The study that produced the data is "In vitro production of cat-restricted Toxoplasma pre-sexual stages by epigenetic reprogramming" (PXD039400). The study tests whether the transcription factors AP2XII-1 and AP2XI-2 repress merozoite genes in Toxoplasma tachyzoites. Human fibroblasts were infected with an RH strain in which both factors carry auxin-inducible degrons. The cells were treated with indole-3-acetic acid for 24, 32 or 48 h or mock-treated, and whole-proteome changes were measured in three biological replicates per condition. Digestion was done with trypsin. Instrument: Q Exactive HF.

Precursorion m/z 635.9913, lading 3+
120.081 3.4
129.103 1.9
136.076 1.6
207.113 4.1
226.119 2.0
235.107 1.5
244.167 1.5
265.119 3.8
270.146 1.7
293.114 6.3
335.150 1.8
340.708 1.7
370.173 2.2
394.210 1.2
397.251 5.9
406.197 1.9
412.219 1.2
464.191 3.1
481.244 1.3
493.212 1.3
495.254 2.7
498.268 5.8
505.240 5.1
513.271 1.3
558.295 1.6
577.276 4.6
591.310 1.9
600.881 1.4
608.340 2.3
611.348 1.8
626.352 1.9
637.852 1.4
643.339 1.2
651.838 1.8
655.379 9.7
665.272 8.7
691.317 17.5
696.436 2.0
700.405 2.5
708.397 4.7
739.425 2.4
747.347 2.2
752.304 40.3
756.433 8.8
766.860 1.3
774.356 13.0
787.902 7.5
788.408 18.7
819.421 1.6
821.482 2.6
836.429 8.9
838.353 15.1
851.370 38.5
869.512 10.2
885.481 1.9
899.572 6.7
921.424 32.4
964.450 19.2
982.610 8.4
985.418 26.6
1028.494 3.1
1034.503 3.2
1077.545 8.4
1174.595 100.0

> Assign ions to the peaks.
mz,ion
505.240,y4
665.272,y5 +C(+57.02)
752.304,y6 +S
851.370,y7 +V
964.450,y8 +I
1077.545,y9 +L
1174.595,y10 +P
787.902,y14²⁺
836.429,y15²⁺ +P
235.107,b2 +FS
129.103,y1-H2O
643.339,y11-NH3²⁺
207.113,a2
370.173,PSAN internal
498.268,PSANK internal
120.081,imm. F

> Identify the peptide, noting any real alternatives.
FSPSANKPLIVSC(+57.02)GWDK - 0.99
Probable second peptide in the scan: SSIFM(+15.99)NLEC(+57.02)R (2+), giving y2 335.150, y3 464.191, y4 577.276, y5 691.317, y6 838.353, y7 985.418